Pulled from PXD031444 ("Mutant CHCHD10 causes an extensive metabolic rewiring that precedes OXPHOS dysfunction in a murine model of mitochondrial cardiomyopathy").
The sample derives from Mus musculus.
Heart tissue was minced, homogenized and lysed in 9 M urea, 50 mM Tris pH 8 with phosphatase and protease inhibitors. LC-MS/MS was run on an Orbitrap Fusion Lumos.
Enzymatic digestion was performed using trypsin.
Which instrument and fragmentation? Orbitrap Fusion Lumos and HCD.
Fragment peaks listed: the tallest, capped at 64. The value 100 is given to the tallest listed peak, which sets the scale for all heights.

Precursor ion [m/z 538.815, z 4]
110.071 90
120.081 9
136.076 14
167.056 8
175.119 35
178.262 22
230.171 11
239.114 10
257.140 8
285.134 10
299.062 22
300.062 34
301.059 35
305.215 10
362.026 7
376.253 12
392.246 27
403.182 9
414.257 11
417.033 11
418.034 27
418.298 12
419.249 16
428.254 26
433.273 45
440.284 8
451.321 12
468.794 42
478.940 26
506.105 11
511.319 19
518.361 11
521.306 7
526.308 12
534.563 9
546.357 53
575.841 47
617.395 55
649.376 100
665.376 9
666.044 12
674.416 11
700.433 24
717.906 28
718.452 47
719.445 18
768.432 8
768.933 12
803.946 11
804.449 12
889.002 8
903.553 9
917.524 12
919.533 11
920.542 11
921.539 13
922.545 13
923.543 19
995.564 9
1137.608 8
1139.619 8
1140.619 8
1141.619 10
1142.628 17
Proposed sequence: (+304.21)-AGIATHFVDSEK(+304.21)LR
Probability: 0.99
Mods: a TMTpro tag on the N-terminus and a TMTpro tag on K12
Formula: C84[13C]14H160N22[15N]4O27
Monoisotopic mass: 2151.2297 Da
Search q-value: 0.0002
Protein: 3-hydroxyisobutyryl-CoA hydrolase, mitochondrial (Hibch, Q8QZS1)
Precursor neutral mass: 2151.231 Da
Ion assignments:
110.071 90 imm H
120.081 9 imm F
136.076 14 ?
167.056 8 ?
175.119 35 y1
178.262 22 ?
230.171 11 ?
239.114 10 internal TH
257.140 8 internal HF-CO
285.134 10 internal HF
299.062 22 ?
300.062 34 ?
301.059 35 ?
305.215 10 intact tag
362.026 7 ?
376.253 12 b1
392.246 27 ?
403.182 9 ?
414.257 11 ?
417.033 11 ?
418.034 27 ?
418.298 12 ?
419.249 16 b6-H2O++
428.254 26 b6++
433.273 45 b2
440.284 8 ?
451.321 12 ?
468.794 42 y5++
478.940 26 y9+++
506.105 11 ?
511.319 19 ?
518.361 11 a3
521.306 7 ?
526.308 12 y6++
534.563 9 prec-NH3++++
546.357 53 b3
575.841 47 y7++
617.395 55 b4
649.376 100 y8++
665.376 9 ?
666.044 12 ?
674.416 11 ?
700.433 24 b5-H2O
717.906 28 y9++
718.452 47 ?
719.445 18 ?
768.432 8 y10++
768.933 12 y10++ M+1
803.946 11 y11++
804.449 12 y11++ M+1
889.002 8 y13++
903.553 9 ?
917.524 12 ?
919.533 11 ?
920.542 11 ?
921.539 13 ?
922.545 13 ?
923.543 19 ?
995.564 9 ?
1137.608 8 ?
1139.619 8 ?
1140.619 8 ?
1141.619 10 ?
1142.628 17 ?